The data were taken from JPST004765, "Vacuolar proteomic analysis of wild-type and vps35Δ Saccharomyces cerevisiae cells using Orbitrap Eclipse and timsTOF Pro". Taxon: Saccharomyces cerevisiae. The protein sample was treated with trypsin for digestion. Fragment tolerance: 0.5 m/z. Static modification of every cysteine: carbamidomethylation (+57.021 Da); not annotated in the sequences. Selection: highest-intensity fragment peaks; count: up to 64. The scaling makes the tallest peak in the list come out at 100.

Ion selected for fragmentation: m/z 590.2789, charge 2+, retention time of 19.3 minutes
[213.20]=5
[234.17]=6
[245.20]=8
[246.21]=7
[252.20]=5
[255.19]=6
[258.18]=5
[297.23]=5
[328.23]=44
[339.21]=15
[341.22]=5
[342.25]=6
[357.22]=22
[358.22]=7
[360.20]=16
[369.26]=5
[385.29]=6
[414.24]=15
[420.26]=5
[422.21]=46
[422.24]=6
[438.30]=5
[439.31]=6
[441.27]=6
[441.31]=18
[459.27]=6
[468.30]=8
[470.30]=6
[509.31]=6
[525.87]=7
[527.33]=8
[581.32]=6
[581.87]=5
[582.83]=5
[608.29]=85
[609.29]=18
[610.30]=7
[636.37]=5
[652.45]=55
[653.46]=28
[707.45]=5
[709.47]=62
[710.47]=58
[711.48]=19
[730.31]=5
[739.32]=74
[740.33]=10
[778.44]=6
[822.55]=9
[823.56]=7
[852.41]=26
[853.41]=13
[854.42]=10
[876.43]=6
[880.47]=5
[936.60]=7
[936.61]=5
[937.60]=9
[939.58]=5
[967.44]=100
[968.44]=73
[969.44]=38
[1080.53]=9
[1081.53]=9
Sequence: VIDLMWCDK
Posterior probability: 99%
Other contenders: none
Formula: C52H82N12O15S2
Monoisotopic mass: 1178.5464 Da
Precursor error: -2.7 ppm
Share of listed intensity explained: 48%
Bonds covered: 6 of 8
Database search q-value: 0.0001
Neutral mass: 1178.543 Da
Stretches of unproven order: C7-K9
Explained peaks: 422.21 (y3+), 608.29 (y4+), 739.32 (y5+), 852.41 (y6+), 967.44 (y7+), 1080.53 (y8+), 213.20 (b2+), 328.23 (b3+), 441.31 (b4+), 245.20 (y2-NH3+), 581.32 (prec-H2O++), 609.29 (y4+ iso1), 740.33 (y5+ iso1), 853.41 (y6+ iso1), 968.44 (y7+ iso1)